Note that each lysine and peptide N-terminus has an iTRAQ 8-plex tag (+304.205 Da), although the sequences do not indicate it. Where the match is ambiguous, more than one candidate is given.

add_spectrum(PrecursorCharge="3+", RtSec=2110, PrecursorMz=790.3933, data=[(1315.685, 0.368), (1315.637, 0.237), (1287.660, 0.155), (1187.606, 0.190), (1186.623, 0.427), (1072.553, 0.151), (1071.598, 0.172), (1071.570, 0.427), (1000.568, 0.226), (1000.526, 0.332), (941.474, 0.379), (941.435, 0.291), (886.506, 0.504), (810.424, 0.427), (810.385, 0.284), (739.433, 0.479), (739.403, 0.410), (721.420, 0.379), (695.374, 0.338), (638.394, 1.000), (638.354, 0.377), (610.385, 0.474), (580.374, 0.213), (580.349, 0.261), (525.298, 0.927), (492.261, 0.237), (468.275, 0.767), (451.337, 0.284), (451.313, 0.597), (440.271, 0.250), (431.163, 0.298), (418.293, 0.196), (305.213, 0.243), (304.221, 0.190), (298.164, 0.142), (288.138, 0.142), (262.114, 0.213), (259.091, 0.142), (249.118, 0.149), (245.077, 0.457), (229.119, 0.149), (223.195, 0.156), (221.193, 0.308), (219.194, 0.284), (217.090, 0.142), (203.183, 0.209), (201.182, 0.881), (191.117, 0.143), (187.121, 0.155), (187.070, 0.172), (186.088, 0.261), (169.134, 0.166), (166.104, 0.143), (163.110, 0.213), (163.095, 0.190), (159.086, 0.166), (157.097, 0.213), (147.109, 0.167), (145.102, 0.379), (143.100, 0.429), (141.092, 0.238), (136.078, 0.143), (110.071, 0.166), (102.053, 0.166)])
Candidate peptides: {"YGITFNADELMDDEK": 0.99}
Modified residues: only the fixed ones
Monoisotopic mass: 2368.1718 Da
Share of listed intensity explained: 41%
Backbone bonds with an ion: 13 of 14
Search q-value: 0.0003
Protein match: IFT52 GIFT domain-containing protein (TEU_09575, A0A097QVQ7)
Taxon: Thermococcus eurythermalis
Peak identities: Y immonium 136.078, intact tag 305.213, y1 451.313, b1 468.275, b2 525.298, y2 580.349, a3 610.385, b3 638.394, y3 695.374, b4-H2O 721.420, b4 739.433, y4 810.424, b5 886.506, b6 1000.526, b7 1071.570, b8 1186.623, b9 1315.637

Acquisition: The analysed material came from Thermococcus eurythermalis. Enzyme used for proteolysis: trypsin. Tandem mass spectra were obtained on TripleTOF 5600.